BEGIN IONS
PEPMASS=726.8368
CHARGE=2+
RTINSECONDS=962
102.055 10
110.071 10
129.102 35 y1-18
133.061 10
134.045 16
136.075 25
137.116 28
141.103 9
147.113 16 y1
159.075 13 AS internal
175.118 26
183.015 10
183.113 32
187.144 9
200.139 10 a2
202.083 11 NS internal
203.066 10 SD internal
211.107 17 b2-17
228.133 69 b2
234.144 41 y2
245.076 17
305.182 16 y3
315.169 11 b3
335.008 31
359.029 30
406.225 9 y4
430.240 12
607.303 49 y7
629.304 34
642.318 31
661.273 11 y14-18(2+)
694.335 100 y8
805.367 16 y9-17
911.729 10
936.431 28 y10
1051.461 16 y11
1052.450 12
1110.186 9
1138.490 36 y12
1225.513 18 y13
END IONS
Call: LNSSDNQSGGSTASK
Confidence: confident
Modifications: none | Molecular formula: C55H93N19O27 | Error: +7.0 ppm | Share of listed intensity explained: 59% | Protein match: ATP-dependent RNA helicase DDX3X (DDX3X, O00571) | Residues: 21-35 | Residues the ladder does not order: L1-N2, N6-Q7, G9-S11

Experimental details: Organism of origin: Homo sapiens. Sample conditions: material: breast tumour tissue (FFPE) spiked with super-SILAC mix. Precursor fragmentation: HCD.